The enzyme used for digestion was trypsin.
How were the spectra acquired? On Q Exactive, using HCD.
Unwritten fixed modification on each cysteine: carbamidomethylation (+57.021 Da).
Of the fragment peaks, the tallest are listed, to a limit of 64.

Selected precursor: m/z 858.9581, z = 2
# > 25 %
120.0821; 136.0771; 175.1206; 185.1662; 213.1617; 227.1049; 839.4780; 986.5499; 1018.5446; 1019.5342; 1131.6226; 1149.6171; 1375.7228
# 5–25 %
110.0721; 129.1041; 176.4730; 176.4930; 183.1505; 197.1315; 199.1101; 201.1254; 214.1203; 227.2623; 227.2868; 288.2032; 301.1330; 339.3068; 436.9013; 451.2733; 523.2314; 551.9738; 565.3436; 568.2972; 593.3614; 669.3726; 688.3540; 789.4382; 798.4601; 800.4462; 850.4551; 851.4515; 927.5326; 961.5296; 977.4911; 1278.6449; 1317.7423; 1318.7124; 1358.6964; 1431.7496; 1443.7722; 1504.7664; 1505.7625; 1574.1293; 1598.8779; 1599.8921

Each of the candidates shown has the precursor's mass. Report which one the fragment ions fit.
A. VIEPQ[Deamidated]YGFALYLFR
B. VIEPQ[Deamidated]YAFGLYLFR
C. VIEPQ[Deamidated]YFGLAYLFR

C

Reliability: 99%
Assigned peaks:
- Imm-F, 120.0821
- Imm-Y, 136.0771
- y1+, 175.1206
- a2+, 185.1662
- b2+, 213.1617
- b5+, 568.2972
- y5+, 669.3726
- y11++, 688.3540
- y7+, 839.4780
- prec-NH3++, 850.4551
- y8+, 986.5499
- y9+, 1149.6171
- y10+, 1278.6449
- y11-NH3+, 1358.6964
- y11+, 1375.7228
- y12+, 1504.7664
- y12+ M+1, 1505.7625